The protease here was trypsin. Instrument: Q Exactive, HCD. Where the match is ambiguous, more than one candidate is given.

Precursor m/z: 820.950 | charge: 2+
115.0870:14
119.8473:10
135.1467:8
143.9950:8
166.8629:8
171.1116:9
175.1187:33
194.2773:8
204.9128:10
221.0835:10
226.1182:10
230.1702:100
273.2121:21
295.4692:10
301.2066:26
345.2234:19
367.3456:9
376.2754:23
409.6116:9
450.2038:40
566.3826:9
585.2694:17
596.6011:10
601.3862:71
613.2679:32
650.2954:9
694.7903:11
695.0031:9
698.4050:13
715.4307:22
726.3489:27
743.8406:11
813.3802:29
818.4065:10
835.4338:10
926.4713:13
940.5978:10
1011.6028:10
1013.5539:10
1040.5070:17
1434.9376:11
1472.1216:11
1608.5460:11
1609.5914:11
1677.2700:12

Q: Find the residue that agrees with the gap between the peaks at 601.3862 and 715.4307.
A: It works out to 114.0445, which fits asparagine (N) (residue mass 114.0429).

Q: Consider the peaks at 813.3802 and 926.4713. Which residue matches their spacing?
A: The residue matching the gap of 113.0911 is leucine or isoleucine (L/I), residue mass 113.0841.

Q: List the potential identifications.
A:
1. (tmt)-AC(mmts)YLSINPQK(tmt) (99%)

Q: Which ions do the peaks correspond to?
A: {"230.17": "cleaved tag", "601.39": "y3", "450.20": "b2", "613.27": "b3", "813.38": "b5", "726.35": "b4", "301.21": "b1", "376.28": "y1", "715.43": "y4", "273.21": "a1", "585.27": "a3", "1040.51": "b7", "698.41": "y4-NH3", "926.47": "b6", "226.12": "int(PQ)", "1011.60": "y7-NH3"}

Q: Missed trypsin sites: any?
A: The peptide contains none.

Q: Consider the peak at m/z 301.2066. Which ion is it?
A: m/z 301.2066: b1, the first residue (A), charge 1+.